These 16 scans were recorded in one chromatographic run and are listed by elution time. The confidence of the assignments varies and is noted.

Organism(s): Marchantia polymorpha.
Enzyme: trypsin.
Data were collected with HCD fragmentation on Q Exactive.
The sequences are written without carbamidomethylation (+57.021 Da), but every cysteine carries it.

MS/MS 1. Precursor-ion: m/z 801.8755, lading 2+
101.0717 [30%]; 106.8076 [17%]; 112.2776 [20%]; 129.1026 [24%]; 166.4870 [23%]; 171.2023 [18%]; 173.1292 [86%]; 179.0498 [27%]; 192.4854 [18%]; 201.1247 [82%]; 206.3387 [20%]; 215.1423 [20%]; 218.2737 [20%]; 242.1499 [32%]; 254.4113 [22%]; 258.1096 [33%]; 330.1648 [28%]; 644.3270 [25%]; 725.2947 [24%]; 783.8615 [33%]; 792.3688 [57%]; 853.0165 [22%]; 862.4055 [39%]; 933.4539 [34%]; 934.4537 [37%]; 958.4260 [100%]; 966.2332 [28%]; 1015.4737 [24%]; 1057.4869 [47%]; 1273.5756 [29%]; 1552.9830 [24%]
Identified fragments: 958.4260 -> y9; 1057.4869 -> y10; 201.1247 -> b2; 330.1648 -> b3; 644.3270 -> b6; 129.1026 -> y1-H2O; 173.1292 -> a2; 792.3688 -> precursor-H2O^2; 101.0717 -> Q immonium
Shortlist: {"SLESQVSNGEEHASK as its M+1 isotope": "good"}

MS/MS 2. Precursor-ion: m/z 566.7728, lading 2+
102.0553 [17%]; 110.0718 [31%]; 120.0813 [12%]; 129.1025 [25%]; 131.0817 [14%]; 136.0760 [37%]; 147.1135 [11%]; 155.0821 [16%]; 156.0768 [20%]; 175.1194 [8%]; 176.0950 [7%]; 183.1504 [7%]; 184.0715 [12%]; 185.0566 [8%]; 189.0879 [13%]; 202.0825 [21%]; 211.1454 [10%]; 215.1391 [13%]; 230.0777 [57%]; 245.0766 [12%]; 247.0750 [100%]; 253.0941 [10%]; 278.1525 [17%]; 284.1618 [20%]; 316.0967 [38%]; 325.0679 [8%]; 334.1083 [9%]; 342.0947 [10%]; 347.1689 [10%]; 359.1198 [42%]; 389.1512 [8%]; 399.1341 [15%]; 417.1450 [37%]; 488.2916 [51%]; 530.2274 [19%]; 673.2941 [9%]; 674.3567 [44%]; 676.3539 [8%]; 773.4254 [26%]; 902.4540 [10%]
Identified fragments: 147.1135 -> y1; 278.1525 -> y2; 488.2916 -> y4; 674.3567 -> y6; 773.4254 -> y7; 230.0777 -> b2; 359.1198 -> b3; 129.1025 -> y1-H2O; 342.0947 -> b3-NH3; 202.0825 -> a2; 102.0553 -> E immonium
Shortlist: {"NDEVGEPLMK as its M+1 isotope": "firm"}

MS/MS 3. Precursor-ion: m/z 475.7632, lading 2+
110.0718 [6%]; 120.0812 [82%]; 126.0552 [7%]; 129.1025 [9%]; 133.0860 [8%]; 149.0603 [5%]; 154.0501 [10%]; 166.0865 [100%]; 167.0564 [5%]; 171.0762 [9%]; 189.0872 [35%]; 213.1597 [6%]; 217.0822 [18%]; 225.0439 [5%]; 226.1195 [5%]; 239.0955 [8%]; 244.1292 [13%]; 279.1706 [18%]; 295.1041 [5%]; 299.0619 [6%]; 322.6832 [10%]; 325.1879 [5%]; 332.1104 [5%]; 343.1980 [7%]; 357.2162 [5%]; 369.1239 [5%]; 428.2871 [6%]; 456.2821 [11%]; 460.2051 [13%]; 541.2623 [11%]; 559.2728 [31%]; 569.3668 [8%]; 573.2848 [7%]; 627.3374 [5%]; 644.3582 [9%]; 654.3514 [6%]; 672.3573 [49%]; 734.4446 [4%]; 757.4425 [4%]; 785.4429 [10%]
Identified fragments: 166.0865 -> y1; 279.1706 -> y2; 734.4446 -> y6; 217.0822 -> b2; 332.1104 -> b3; 460.2051 -> b4; 559.2728 -> b5; 672.3573 -> b6; 785.4429 -> b7; 541.2623 -> b5-H2O; 654.3514 -> b6-H2O; 189.0872 -> a2; 644.3582 -> a6; 757.4425 -> a7; 213.1597 -> VI internal; 244.1292 -> DK internal; 343.1980 -> DKV internal; 456.2821 -> DKVI internal; 120.0812 -> F immonium
Shortlist: {"SEDKVILF": "firm"}

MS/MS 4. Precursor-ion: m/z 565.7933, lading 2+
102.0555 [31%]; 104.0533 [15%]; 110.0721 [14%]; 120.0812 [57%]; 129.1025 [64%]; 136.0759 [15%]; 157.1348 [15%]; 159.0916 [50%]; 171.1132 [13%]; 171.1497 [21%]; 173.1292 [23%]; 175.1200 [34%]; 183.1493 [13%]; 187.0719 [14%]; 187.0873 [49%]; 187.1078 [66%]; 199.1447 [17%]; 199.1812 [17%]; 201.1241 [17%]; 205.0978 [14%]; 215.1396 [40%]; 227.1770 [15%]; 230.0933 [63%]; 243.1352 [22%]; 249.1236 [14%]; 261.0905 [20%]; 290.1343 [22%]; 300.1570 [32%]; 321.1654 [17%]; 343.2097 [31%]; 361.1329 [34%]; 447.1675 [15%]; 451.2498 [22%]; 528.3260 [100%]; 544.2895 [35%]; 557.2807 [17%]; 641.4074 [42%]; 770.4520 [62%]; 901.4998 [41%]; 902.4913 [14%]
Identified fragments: 175.1200 -> y1; 343.2097 -> y3; 528.3260 -> y5; 641.4074 -> y6; 770.4520 -> y7; 901.4998 -> y8; 451.2498 -> y8^2; 230.0933 -> b1; 361.1329 -> b2; 557.2807 -> precursor-NH3^2; 171.1132 -> IG internal; 215.1396 -> EI-CO internal; 243.1352 -> EI internal; 261.0905 -> ME internal; 300.1570 -> EIG internal; 102.0555 -> E immonium; 104.0533 -> M immonium; 159.0916 -> W immonium
Shortlist: {"[Carbamyl]-WMEIGKPAR": "good"}

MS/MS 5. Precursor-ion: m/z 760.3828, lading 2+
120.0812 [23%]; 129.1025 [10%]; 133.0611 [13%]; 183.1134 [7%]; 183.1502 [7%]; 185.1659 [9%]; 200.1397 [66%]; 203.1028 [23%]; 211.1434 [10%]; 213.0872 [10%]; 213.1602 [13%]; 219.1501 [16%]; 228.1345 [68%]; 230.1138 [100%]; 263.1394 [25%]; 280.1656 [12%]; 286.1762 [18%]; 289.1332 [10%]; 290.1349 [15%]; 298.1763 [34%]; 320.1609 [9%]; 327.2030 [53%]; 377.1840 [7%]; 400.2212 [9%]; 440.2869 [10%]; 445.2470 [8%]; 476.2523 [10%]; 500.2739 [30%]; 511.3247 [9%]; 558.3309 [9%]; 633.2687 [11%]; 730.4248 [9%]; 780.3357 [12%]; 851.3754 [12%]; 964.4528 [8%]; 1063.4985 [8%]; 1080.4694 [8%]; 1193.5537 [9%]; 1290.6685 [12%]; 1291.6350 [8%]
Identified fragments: 133.0611 -> y1; 230.1138 -> y2; 1080.4694 -> y9; 1193.5537 -> y10; 228.1345 -> b2; 327.2030 -> b3; 440.2869 -> b4; 511.3247 -> b5; 213.0872 -> y2-NH3; 200.1397 -> a2; 185.1659 -> IV-CO internal; 213.1602 -> IV internal; 289.1332 -> CK internal; 120.0812 -> F immonium
Shortlist: {"NIVLAFSQCKEPN": "firm"}

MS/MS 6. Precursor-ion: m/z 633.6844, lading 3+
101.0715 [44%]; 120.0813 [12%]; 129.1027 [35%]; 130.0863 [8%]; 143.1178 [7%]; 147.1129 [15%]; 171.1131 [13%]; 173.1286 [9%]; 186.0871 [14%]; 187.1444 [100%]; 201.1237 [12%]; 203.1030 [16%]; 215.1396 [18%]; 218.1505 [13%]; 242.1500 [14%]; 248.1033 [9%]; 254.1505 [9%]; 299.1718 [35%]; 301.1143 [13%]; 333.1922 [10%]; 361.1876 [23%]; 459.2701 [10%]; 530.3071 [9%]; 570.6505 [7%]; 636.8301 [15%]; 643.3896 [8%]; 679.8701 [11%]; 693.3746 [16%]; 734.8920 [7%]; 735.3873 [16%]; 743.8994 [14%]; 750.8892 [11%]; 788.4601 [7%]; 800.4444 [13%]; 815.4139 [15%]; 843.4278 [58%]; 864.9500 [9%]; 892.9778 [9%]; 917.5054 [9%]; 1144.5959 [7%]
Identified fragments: 147.1129 -> y1; 218.1505 -> y2; 788.4601 -> y8; 917.5054 -> y9; 679.8701 -> y13^2; 743.8994 -> y14^2; 800.4444 -> y15^2; 892.9778 -> y17^2; 171.1131 -> b2; 299.1718 -> b3; 129.1027 -> y1-H2O; 130.0863 -> y1-NH3; 201.1237 -> y2-NH3; 734.8920 -> y14-H2O^2; 735.3873 -> y14-NH3^2; 143.1178 -> a2; 242.1500 -> VAA internal; 101.0715 -> Q immonium
Shortlist: {"LGQLQEALQEANKSVAAK as its M+1 isotope": "firm"}

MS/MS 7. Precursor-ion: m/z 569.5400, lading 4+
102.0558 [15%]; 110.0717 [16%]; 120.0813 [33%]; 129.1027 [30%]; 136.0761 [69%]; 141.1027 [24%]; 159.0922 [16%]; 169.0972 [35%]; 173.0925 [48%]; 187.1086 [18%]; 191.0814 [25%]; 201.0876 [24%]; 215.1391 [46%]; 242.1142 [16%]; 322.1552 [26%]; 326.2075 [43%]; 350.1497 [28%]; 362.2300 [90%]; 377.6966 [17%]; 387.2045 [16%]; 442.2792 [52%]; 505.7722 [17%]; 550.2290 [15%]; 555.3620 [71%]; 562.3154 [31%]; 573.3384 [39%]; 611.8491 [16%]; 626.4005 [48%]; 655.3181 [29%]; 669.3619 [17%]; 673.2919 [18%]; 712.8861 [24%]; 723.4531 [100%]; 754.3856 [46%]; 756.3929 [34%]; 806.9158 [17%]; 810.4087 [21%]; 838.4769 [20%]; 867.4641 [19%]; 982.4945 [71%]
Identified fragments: 573.3384 -> y5; 505.7722 -> y9^2; 562.3154 -> y10^2; 611.8491 -> y11^2; 669.3619 -> y12^2; 756.3929 -> y14^2; 806.9158 -> y15^2; 350.1497 -> b2; 550.2290 -> b4; 322.1552 -> a2; 102.0558 -> E immonium; 110.0717 -> H immonium; 136.0761 -> Y immonium; 159.0922 -> W immonium
Shortlist: {"YWAEITSSDVLDGHKPITSR": "firm"}

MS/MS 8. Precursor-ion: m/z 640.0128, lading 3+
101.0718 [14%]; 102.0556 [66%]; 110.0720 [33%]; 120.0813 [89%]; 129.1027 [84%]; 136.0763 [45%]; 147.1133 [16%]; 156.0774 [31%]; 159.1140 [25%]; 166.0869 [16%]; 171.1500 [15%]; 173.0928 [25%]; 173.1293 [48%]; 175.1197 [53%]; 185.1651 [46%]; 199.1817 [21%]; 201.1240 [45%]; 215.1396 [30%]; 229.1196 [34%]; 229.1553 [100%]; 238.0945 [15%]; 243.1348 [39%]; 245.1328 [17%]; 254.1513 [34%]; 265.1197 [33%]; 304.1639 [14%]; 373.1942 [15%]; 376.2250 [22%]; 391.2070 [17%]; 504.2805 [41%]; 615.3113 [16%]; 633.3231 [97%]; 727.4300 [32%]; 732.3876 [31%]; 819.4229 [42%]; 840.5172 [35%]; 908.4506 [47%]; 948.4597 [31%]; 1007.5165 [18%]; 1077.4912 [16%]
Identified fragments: 175.1197 -> y1; 304.1639 -> y2; 504.2805 -> y4; 633.3231 -> y5; 732.3876 -> y6; 819.4229 -> y7; 948.4597 -> y8; 1077.4912 -> y9; 201.1240 -> b2; 727.4300 -> b7; 840.5172 -> b8; 615.3113 -> y5-H2O; 173.1293 -> a2; 102.0556 -> E immonium
Shortlist: {"SLVKDLALEESVETVER as its M+1 isotope": "firm"}

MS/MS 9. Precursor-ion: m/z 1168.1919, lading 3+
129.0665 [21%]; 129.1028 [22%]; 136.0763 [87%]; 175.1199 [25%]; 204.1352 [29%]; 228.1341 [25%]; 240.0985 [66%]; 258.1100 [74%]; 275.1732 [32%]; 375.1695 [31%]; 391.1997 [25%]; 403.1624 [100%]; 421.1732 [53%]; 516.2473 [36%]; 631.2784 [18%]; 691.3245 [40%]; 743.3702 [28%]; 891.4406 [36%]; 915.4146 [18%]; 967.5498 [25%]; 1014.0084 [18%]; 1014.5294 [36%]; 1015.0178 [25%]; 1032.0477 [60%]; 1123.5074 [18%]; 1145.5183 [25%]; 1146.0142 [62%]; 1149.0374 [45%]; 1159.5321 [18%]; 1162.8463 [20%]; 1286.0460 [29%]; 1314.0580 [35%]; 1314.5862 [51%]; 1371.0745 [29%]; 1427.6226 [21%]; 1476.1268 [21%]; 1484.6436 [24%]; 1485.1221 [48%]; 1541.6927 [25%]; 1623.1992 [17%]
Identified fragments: 204.1352 -> y2; 275.1732 -> y3; 691.3245 -> y7; 891.4406 -> y9; 1314.0580 -> y25^2; 1371.0745 -> y26^2; 1427.6226 -> y27^2; 1484.6436 -> y28^2; 258.1100 -> b2; 421.1732 -> b3; 129.1028 -> y1-H2O; 1476.1268 -> y28-NH3^2; 240.0985 -> b2-H2O; 403.1624 -> b3-H2O; 516.2473 -> b4-H2O; 631.2784 -> b5-NH3; 743.3702 -> b6-H2O; 915.4146 -> b8-NH3; 129.0665 -> AG internal; 228.1341 -> LN internal; 391.1997 -> YLN internal; 136.0763 -> Y immonium
Shortlist: {"EQYLNLNGPSSGENRDSEEESFQSLSDDVAGK as its M+1 isotope": "good"}

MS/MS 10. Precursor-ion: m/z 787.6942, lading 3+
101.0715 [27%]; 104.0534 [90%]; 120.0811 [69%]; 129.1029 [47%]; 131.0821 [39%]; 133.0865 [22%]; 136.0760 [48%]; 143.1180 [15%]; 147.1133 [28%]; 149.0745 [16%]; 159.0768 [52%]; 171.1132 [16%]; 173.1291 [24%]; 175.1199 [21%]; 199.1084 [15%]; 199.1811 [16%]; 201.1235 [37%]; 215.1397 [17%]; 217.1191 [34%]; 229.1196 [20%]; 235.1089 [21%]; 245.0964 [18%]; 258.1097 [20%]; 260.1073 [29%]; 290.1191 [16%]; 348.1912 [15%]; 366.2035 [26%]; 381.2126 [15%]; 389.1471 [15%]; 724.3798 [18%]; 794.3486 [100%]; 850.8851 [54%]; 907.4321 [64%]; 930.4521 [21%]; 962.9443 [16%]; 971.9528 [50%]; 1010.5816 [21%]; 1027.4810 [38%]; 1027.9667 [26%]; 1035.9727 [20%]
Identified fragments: 147.1133 -> y1; 381.2126 -> y3; 794.3486 -> y13^2; 850.8851 -> y14^2; 907.4321 -> y15^2; 971.9528 -> y16^2; 1035.9727 -> y17^2; 159.0768 -> b2; 290.1191 -> b3; 129.1029 -> y1-H2O; 962.9443 -> y16-H2O^2; 131.0821 -> a2; 143.1180 -> LG-CO internal; 171.1132 -> LG internal; 235.1089 -> SF internal; 258.1097 -> QE internal; 260.1073 -> MQ internal; 389.1471 -> MQE internal; 101.0715 -> Q immonium; 104.0534 -> M immonium; 120.0811 -> F immonium
Shortlist: {"SAMQELLGNEEGQRFCESFK as its M+1 isotope": "good"}

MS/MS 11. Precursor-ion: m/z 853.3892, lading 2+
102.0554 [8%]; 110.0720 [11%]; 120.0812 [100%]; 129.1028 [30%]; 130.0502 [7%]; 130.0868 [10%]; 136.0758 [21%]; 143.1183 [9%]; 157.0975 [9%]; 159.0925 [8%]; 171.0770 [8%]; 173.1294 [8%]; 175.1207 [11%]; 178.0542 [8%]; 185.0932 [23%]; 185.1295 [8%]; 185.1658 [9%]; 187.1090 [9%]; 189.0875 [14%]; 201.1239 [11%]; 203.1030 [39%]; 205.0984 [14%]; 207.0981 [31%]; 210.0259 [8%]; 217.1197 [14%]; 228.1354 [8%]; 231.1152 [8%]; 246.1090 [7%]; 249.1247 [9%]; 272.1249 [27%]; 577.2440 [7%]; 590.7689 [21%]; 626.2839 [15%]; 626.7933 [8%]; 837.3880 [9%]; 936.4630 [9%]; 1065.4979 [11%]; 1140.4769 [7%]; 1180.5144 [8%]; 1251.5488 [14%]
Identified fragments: 207.0981 -> y2; 205.0984 -> b2; 837.3880 -> b7; 936.4630 -> b8; 1065.4979 -> b9; 1180.5144 -> b10; 590.7689 -> b10^2; 1251.5488 -> b11; 626.2839 -> b11^2; 189.0875 -> y2-H2O; 577.2440 -> b5-NH3; 185.0932 -> TT-H2O internal; 203.1030 -> TT internal; 249.1247 -> FT internal; 102.0554 -> E immonium; 120.0812 -> F immonium
Shortlist: {"FGFNQKDVEDAFTTS": "firm"}

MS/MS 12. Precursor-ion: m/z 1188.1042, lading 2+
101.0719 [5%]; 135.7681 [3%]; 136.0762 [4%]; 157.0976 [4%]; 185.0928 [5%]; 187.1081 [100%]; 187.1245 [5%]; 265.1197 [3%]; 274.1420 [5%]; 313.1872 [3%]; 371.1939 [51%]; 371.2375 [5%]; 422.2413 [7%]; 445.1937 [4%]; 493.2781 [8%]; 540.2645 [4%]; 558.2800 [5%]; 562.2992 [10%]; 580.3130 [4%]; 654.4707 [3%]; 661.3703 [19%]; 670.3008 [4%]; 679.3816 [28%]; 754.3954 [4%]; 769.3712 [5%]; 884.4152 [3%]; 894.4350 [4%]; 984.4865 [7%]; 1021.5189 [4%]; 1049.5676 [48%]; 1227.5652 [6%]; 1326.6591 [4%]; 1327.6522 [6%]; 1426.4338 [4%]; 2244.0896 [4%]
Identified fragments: 187.1081 -> y2; 274.1420 -> y3; 371.1939 -> y4; 1049.5676 -> y11; 558.2800 -> b5; 754.3954 -> b7; 984.4865 -> b9; 1227.5652 -> b11; 1326.6591 -> b12; 2244.0896 -> y22-H2O; 540.2645 -> b5-H2O; 157.0976 -> PS-CO internal; 185.0928 -> PS internal; 422.2413 -> PPVQ internal; 445.1937 -> TEVD internal; 493.2781 -> PPVQA internal; 580.3130 -> PPVQAS internal; 101.0719 -> Q immonium; 1327.6522 -> b12 iso1
Shortlist: {"ITEVDPVTENEVPPVQASVPSPA": "good"}

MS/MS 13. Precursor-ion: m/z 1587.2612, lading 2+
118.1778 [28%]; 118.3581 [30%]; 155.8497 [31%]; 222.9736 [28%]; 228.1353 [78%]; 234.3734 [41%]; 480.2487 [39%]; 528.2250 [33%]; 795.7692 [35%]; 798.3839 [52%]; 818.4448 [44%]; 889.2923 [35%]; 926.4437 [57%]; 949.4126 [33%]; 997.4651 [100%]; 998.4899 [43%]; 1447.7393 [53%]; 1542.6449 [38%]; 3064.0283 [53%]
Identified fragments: 480.2487 -> y4; 798.3839 -> y7; 926.4437 -> y8; 228.1353 -> b2; 818.4448 -> b7; 1447.7393 -> b13
Shortlist: {"VQLADKYMNEAALGDANADAIAQGNFFEGK as its M+2 isotope": "tentative"}

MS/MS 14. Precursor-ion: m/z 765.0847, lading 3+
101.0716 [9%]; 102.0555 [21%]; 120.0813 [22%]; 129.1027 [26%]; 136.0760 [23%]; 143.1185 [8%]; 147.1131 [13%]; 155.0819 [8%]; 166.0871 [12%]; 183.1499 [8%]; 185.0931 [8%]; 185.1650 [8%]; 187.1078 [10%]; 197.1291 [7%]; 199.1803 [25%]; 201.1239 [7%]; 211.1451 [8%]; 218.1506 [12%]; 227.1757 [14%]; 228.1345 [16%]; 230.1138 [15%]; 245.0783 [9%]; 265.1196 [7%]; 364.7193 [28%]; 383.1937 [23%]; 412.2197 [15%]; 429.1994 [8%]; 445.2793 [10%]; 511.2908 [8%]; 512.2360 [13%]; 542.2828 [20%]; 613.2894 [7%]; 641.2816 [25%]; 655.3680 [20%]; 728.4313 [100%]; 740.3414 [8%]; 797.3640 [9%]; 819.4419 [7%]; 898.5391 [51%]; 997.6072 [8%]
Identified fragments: 147.1131 -> y1; 218.1506 -> y2; 445.2793 -> y4; 728.4313 -> y7; 364.7193 -> y7^2; 898.5391 -> y9; 997.6072 -> y10; 819.4419 -> y16^2; 227.1757 -> b2; 542.2828 -> b5; 655.3680 -> b6; 129.1027 -> y1-H2O; 201.1239 -> y2-NH3; 199.1803 -> a2; 155.0819 -> PG internal; 183.1499 -> LP-CO internal; 185.0931 -> PS internal; 187.1078 -> SV internal; 211.1451 -> LP internal; 228.1345 -> VQ internal; 245.0783 -> DE internal; 383.1937 -> PGLD internal; 412.2197 -> PSVQ internal; 429.1994 -> IEEG internal; 511.2908 -> PSVQV internal; 512.2360 -> PGLDE internal; 641.2816 -> PGLDEE internal; 101.0716 -> Q immonium; 102.0555 -> E immonium
Shortlist: {"IIEEGLPGLDEEVGLPSVQVAK as its M+1 isotope": "good"}

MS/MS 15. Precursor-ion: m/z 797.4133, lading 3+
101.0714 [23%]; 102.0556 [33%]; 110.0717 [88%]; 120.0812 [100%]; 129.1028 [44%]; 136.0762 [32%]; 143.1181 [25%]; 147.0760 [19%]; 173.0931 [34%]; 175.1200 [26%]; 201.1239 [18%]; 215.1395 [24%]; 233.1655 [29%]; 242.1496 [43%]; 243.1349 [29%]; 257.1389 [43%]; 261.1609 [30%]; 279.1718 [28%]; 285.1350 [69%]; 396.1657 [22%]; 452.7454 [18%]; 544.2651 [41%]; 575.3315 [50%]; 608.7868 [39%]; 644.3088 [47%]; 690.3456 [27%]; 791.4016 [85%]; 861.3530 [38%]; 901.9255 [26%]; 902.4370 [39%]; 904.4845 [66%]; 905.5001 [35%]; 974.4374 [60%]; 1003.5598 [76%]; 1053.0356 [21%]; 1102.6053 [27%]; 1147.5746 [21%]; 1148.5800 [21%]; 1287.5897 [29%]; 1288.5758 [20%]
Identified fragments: 175.1200 -> y1; 575.3315 -> y5; 690.3456 -> y6; 791.4016 -> y7; 904.4845 -> y8; 452.7454 -> y8^2; 1003.5598 -> y9; 1102.6053 -> y10; 1053.0356 -> y19^2; 285.1350 -> b2; 861.3530 -> b7; 974.4374 -> b8; 544.2651 -> b9^2; 608.7868 -> b10^2; 1287.5897 -> b11; 644.3088 -> b11^2; 396.1657 -> b3-H2O; 257.1389 -> a2; 215.1395 -> IT internal; 243.1349 -> LE internal; 101.0714 -> Q immonium; 102.0556 -> E immonium; 110.0717 -> H immonium; 120.0812 -> F immonium
Shortlist: {"HFEQFGDILEAVVITDKNTGR as its M+1 isotope": "firm"}

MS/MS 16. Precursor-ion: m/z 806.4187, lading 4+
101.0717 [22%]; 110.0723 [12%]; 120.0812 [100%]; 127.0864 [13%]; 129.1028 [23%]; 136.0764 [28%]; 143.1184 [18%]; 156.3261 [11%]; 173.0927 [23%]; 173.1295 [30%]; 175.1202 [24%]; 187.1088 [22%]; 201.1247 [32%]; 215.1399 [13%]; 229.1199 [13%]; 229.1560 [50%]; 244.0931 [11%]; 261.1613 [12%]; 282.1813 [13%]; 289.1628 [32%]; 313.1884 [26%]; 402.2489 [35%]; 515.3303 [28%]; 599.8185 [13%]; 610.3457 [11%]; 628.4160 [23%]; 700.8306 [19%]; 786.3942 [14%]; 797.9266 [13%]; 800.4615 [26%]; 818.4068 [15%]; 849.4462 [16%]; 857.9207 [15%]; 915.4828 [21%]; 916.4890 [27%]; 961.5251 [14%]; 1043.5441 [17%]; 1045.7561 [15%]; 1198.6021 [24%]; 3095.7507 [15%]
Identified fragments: 175.1202 -> y1; 289.1628 -> y2; 402.2489 -> y3; 515.3303 -> y4; 628.4160 -> y5; 800.4615 -> y7; 915.4828 -> y8; 1043.5441 -> y9; 201.1247 -> b2; 282.1813 -> b3-H2O; 849.4462 -> b15-H2O^2; 173.1295 -> a2; 173.0927 -> TA internal; 215.1399 -> LT internal; 229.1199 -> DI internal; 244.0931 -> QD internal; 261.1613 -> FL internal; 101.0717 -> Q immonium; 120.0812 -> F immonium; 916.4890 -> y8 iso1
Shortlist: {"VTVPRQETQISDFLTASGTFQDGDILLNR as its M+1 isotope": "good"}